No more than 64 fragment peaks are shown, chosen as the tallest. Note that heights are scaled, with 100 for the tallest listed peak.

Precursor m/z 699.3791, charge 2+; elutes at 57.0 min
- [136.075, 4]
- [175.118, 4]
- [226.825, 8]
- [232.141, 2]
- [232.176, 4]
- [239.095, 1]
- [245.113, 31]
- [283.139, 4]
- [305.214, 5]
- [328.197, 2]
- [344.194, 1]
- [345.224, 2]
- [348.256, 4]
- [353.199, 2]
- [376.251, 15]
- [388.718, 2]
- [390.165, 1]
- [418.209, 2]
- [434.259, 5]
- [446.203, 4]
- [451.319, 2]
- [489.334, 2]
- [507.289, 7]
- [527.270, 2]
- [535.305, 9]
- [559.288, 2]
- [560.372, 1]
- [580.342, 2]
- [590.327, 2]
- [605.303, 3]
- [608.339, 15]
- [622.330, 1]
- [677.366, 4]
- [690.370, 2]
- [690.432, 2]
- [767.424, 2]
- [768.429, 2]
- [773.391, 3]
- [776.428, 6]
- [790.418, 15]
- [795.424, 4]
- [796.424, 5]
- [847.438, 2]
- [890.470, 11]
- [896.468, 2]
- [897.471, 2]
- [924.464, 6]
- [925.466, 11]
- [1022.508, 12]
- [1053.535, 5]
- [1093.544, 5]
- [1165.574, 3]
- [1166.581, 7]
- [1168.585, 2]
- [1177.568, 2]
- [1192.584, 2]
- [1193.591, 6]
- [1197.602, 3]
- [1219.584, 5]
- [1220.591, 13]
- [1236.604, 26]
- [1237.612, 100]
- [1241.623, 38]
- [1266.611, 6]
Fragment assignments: 136.075 = Imm-Y, 175.118 = y1+, 232.141 = y2+, 283.139 = int. PAN, 305.214 = intact tag, 328.197 = y3-NH3+, 345.224 = y3+, 348.256 = a1+, 376.251 = b1+, 446.203 = int. PANY, 507.289 = b2+, 559.288 = int. PANYI, 580.342 = a3+, 590.327 = b3-H2O+, 605.303 = y5-NH3+, 608.339 = b3+, 622.330 = y5+, 690.370 = parent-H2O++, 773.391 = y7-NH3+, 776.428 = b5+, 790.418 = y7+, 890.470 = b6+, 1022.508 = y9+, 1053.535 = b7+
Shortlist:
- [TMTpro]-AMTPANYIGR (prob. 0.99)
Modifications: a TMTpro tag on the N-terminus; Monoisotopic mass: 1396.7458 Da; Share of listed intensity explained: 29%; Backbone bonds with an ion: 8 of 9; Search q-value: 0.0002; Neutral mass: 1396.744 Da; Residues the ladder does not order: P4-A5

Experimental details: Proteolysis was carried out with trypsin. MS instrument: Orbitrap Fusion Lumos.